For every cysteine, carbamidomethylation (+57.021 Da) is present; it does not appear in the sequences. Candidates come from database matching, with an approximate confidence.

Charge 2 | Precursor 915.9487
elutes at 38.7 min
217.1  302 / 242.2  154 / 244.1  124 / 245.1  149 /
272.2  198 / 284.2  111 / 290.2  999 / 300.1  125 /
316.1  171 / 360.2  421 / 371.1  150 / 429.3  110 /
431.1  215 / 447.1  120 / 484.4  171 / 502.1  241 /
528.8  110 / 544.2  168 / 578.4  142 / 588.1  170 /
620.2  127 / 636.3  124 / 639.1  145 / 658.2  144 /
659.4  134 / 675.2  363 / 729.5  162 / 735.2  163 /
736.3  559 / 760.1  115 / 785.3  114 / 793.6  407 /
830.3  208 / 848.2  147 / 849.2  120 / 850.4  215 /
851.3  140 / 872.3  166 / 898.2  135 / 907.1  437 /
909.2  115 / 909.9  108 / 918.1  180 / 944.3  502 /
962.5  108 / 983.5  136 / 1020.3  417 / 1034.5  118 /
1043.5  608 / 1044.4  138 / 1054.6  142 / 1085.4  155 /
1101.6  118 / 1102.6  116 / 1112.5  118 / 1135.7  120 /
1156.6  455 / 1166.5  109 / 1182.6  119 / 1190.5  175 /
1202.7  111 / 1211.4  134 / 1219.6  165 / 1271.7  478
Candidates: {"MLDAEDIVNTARPDE[Methyl]K": "65%", "MLDAEDIVNTARPDEK[Methyl]": "25%"}
Taxon: Homo sapiens | Measured neutral mass: 1829.883 Da
Fragment assignments (top candidate):
ion	m/z
y2	290.2
y9	1043.5
y13^2	736.3
y8	944.3
y11	1271.7
y10	1156.6
prec-H2O^2	907.1
b3	360.2
y14^2	793.6
b6	675.2
a2	217.1
y4	502.1
y15^2	850.4
b4	431.1
y7	830.3
y2-H2O	272.2
y6	729.5
b10-NH3	1085.4
b2	245.1
y5	658.2
y9+i	1044.4
b9-H2O	983.5
y11^2	636.3

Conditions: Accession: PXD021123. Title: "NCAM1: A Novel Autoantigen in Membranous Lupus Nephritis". Species sampled: Homo sapiens. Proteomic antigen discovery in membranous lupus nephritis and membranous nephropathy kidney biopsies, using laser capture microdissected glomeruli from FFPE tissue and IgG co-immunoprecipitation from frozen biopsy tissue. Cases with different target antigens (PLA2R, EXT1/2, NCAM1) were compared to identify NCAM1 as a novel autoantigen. For digestion, trypsin was used. Acquisition was done on Orbitrap Fusion Lumos. Fragment masses are of low resolution, good to about 0.5 m/z.